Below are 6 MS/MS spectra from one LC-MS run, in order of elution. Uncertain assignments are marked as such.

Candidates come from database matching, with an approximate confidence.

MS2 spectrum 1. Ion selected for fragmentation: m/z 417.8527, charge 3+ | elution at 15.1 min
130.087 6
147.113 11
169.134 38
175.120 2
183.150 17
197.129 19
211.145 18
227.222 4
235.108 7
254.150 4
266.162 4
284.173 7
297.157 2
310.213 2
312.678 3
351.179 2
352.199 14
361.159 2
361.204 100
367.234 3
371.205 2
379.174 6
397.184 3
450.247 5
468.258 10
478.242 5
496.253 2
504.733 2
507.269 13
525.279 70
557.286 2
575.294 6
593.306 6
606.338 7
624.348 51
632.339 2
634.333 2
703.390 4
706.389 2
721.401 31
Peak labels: 130.087 = y1-NH3, 147.113 = y1, 504.733 = y9^2
Best hit: GADFNAHTGSM(ox)K
How sure: tentative
Likely co-fragmented peptide: LPVGPSHK (2+, m/z 417.75): 211.145 = b2, 284.173 = y2, 310.213 = b3, 367.234 = b4, 371.205 = y3, 468.258 = y4, 525.279 = y5, 624.348 = y6, 721.401 = y7

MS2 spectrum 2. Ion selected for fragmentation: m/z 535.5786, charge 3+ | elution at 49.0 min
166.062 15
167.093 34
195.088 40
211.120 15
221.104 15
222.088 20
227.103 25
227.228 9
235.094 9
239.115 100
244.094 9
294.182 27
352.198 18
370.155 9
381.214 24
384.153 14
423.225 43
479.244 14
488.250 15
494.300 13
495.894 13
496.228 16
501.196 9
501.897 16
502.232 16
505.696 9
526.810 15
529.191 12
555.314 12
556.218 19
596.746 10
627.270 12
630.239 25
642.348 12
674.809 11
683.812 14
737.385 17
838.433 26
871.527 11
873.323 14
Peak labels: 211.120 = a2, 221.104 = b2-H2O, 239.115 = b2, 244.094 = int(NE), 294.182 = y2, 352.198 = b3, 381.214 = y3, 384.153 = b6^2, 479.244 = y8-H2O^2, 488.250 = y8^2, 494.300 = y4, 501.196 = b4, 501.897 = y12^3, 502.232 = y12^3+i, 529.191 = int(HLC[+45.9877]E), 556.218 = b9^2, 627.270 = y10^2, 630.239 = b5, 674.809 = y11-H2O^2, 683.812 = y11^2, 737.385 = y6, 838.433 = y7
Best hit: THLC[+45.9877]EHTNELSFK
How sure: good

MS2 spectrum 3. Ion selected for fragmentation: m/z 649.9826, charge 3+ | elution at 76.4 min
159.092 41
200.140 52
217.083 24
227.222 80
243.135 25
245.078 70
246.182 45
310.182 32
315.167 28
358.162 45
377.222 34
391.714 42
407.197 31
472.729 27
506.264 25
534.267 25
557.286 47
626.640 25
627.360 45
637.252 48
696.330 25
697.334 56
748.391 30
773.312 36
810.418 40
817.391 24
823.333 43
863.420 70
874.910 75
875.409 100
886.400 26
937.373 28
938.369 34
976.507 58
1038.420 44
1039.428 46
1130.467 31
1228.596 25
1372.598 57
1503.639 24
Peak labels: 200.140 = b2, 246.182 = y2, 310.182 = y5^2, 315.167 = b3, 358.162 = int(DEL), 377.222 = y3, 506.264 = y4, 534.267 = b9-H2O^2, 557.286 = b5, 696.330 = y11^2, 748.391 = y6, 817.391 = y13^2, 863.420 = y7, 874.910 = y14^2, 875.409 = y14^2+i, 976.507 = y8, 1228.596 = y10
Best hit: AKDELYDHLDELEMVK
How sure: firm

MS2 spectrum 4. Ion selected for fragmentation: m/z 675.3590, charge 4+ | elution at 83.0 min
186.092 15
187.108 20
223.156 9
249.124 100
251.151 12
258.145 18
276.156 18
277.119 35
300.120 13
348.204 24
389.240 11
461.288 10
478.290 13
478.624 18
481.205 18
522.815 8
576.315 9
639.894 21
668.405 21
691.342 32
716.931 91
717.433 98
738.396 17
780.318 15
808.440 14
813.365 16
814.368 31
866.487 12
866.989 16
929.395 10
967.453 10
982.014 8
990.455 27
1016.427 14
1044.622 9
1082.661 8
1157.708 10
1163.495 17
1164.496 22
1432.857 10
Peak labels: 223.156 = int(IH-CO), 249.124 = a2, 251.151 = int(IH), 258.145 = y2-H2O, 276.156 = y2, 277.119 = b2, 300.120 = int(DPS), 348.204 = int(PIH), 389.240 = y3, 461.288 = int(PIHI), 478.290 = y13^3, 478.624 = y13^3+i, 481.205 = int(HIDD), 576.315 = int(PIHID), 639.894 = y11^2, 668.405 = y12^2, 691.342 = int(PIHIDD), 716.931 = y13^2, 717.433 = y13^2+i, 866.487 = y16^2, 866.989 = y16^2+i, 967.453 = b8, 1082.661 = y9, 1432.857 = y13
Best hit: FEPIHIDDPSDPGPVIDRPVIIEK
How sure: good

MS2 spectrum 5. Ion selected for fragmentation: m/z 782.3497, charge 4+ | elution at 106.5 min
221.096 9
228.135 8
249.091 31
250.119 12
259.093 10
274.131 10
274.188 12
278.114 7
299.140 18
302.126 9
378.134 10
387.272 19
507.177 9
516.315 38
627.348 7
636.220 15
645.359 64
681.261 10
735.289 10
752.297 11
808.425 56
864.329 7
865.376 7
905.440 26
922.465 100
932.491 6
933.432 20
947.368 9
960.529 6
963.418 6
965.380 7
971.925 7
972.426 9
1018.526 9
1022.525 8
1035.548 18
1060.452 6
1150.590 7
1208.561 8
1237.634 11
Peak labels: 221.096 = a2, 228.135 = int(IN), 249.091 = b2, 250.119 = int(NY-CO), 259.093 = int(EE), 274.188 = y2, 278.114 = int(NY), 378.134 = b3, 387.272 = y3, 507.177 = b4, 516.315 = y4, 627.348 = y5-H2O, 636.220 = b5, 645.359 = y5, 735.289 = b6, 808.425 = y6, 864.329 = b7, 905.440 = y7-NH3, 922.465 = y7, 947.368 = b8-H2O, 963.418 = b18-NH3^2, 965.380 = b8, 971.925 = b18^2, 972.426 = b18^2+i, 1018.526 = y8-NH3, 1035.548 = y8, 1060.452 = b9-H2O
Best hit: M[+15.9949]TEEEVETLLAGHEDANGC[+45.9877]INYEELVR
How sure: good

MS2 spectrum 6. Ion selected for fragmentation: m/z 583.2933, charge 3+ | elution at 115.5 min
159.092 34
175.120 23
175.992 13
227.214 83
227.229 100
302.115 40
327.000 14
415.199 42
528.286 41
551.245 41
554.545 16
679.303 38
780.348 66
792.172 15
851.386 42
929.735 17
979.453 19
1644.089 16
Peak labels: 159.092 = W immonium, 175.120 = y1, 302.115 = b2, 415.199 = b3, 528.286 = b4, 551.245 = y4, 679.303 = y5, 780.348 = y6, 851.386 = y7, 979.453 = y8
Best hit: WDILIQQATQC[+45.9877]LNR
How sure: good

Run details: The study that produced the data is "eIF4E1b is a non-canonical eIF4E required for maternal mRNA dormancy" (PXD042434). The analysed material came from Danio rerio. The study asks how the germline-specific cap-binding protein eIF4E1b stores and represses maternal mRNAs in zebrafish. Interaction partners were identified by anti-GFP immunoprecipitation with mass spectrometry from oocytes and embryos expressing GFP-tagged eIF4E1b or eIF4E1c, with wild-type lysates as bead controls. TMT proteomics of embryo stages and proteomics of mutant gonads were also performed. The sample was digested using trypsin. Fragmentation: HCD.